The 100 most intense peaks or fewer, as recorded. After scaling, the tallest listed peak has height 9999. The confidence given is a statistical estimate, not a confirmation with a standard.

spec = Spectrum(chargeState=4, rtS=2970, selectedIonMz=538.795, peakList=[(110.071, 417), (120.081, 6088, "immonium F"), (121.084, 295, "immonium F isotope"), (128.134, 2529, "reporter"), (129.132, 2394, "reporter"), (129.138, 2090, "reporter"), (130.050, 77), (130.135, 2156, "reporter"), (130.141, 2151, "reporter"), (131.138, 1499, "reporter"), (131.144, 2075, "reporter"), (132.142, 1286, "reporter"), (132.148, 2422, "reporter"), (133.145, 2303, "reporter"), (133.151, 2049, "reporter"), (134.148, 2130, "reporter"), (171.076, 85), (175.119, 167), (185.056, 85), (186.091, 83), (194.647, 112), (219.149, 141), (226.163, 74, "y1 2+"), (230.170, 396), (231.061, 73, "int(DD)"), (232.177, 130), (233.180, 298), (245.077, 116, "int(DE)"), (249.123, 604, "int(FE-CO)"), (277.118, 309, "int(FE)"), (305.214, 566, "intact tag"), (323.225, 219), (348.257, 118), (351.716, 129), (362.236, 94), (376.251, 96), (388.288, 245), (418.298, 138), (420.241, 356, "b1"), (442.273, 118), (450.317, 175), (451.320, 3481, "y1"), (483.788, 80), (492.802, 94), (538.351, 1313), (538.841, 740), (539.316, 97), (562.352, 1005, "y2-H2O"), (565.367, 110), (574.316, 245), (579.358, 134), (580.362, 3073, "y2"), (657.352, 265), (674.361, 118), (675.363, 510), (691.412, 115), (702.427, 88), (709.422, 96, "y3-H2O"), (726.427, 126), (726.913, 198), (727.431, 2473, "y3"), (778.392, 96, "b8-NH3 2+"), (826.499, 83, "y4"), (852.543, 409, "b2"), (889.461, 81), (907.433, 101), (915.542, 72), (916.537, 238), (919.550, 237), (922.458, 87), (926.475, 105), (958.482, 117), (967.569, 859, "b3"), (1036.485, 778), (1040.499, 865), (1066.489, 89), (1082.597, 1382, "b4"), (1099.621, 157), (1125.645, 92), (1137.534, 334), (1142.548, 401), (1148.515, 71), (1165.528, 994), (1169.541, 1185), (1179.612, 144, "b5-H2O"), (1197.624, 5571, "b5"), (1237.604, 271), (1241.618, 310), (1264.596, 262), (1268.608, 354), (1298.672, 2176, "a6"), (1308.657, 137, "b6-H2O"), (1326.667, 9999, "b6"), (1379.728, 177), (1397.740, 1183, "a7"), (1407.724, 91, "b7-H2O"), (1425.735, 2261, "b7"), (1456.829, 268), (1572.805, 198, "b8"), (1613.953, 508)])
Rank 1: [TMTpro]-DK[TMTpro]DDDEVFEK[TMTpro]
Confidence: confident
Molecular formula: C76[13C]21H153N15[15N]6O32
Calculated mass: 2151.1517 Da
Matched intensity: 81%
Backbone bonds with an ion: 9 of 9
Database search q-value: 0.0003
Observed mass: 2151.151 Da

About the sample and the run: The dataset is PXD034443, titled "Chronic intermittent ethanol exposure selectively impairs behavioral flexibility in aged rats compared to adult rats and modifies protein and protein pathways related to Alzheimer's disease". In terms of species, the sample is from Rattus norvegicus. The sample: material: hippocampus; time: aged (70 weeks old at start); tmt mix: ethanol gavage and water gavage rats; fraction: 15. Cleaved with trypsin. Acquisition instrument: Q Exactive HF.